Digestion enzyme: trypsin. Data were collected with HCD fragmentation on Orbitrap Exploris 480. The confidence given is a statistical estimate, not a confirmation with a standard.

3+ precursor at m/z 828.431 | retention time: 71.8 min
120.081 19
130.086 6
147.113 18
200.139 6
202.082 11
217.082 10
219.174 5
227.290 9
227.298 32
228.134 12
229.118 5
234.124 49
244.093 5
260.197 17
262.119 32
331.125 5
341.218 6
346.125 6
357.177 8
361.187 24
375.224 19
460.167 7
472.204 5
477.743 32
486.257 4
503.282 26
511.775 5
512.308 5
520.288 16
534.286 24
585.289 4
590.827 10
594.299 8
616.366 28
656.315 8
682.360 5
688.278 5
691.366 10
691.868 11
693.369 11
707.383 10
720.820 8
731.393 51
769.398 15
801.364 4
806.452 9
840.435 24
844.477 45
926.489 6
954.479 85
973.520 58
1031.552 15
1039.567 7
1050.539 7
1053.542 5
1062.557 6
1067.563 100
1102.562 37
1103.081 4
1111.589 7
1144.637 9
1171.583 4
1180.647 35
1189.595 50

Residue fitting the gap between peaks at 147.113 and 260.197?
Peak-to-peak difference 113.084; matches leucine or isoleucine (L/I), residue mass 113.084.

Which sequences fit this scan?
NFVASHIANILNSEELDIQDLK [99%]

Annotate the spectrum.
120.081 (immonium F), 130.086 (y1-NH3), 147.113 (y1), 200.139 (internal NI-CO), 202.082 (internal NS), 217.082 (internal SE), 228.134 (internal NI), 229.118 (internal LD), 234.124 (a2), 244.093 (internal QD), 260.197 (y2), 262.119 (b2), 331.125 (internal NSE), 341.218 (internal NIL), 346.125 (internal SEE), 357.177 (internal DIQ), 361.187 (b3), 375.224 (y3), 460.167 (internal NSEE), 472.204 (internal DIQD), 477.743 (b9++), 486.257 (y4-NH3), 503.282 (y4), 534.286 (b10++), 590.827 (b11++), 616.366 (y5), 656.315 (b6), 682.360 (b13-H2O++), 691.366 (b13++), 691.868 (b13++ 13C), 731.393 (y6), 769.398 (b7), 840.435 (b8), 844.477 (y7), 926.489 (a9), 954.479 (b9), 973.520 (y8), 1039.567 (a10), 1050.539 (b10-NH3), 1053.542 (y19-NH3++), 1067.563 (b10), 1102.562 (y9), 1103.081 (y20-NH3++), 1111.589 (y20++), 1171.583 (y10-H2O), 1180.647 (b11), 1189.595 (y10)

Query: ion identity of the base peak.
The identity of the m/z 1067.563 peak is b10: the first 10 residues (NFVASHIANI), charge 1+.